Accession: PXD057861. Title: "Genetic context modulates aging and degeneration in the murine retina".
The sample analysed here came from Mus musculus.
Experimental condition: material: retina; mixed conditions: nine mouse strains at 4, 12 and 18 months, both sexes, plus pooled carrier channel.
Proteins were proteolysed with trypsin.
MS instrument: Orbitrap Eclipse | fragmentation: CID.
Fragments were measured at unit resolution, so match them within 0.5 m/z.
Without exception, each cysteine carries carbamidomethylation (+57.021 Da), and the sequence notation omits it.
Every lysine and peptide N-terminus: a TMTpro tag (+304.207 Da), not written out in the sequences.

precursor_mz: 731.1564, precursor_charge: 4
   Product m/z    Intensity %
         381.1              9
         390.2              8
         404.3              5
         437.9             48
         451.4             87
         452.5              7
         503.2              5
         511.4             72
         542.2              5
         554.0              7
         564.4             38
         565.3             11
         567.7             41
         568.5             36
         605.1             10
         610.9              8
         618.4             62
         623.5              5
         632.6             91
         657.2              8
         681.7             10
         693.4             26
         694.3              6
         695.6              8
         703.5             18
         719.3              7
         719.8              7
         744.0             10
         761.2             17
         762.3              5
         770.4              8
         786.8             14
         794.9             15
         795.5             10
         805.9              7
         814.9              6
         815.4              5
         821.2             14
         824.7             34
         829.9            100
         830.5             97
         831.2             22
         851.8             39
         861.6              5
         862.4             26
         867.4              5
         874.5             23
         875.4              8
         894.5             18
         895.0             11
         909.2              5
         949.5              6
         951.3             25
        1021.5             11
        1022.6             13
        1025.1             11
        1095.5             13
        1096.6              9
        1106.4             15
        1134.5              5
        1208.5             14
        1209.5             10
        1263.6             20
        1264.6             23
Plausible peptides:
1. EAQQLFLEPEVLDPESVELK - 99%
Chemical formula: C120[13C]14H215N25[15N]4O42
Calculated monoisotopic mass: 2920.5931 Da
Precursor error: +1.2 ppm
Share of listed intensity explained: 47%
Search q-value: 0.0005
Order not fixed by the main ion series: E1-Q4, P9-V11, P14-V17
Fragment ions: y12^2 829.9, y1 451.4, b6^2 511.4, b5^2 437.9, b12^2 851.8, y2 564.4, y5-NH3 862.4, y3 693.4, y14^2 951.3, b5 874.5, b8 1263.6, y13^2 894.5, b4 761.2, b11^2 794.9, b6 1021.5, y2 M+1 565.3, y8^2 610.9, b5 M+1 875.4, y1 M+1 452.5, y3 M+1 694.3, b7 1134.5, b13^2 909.2, b4 M+1 762.3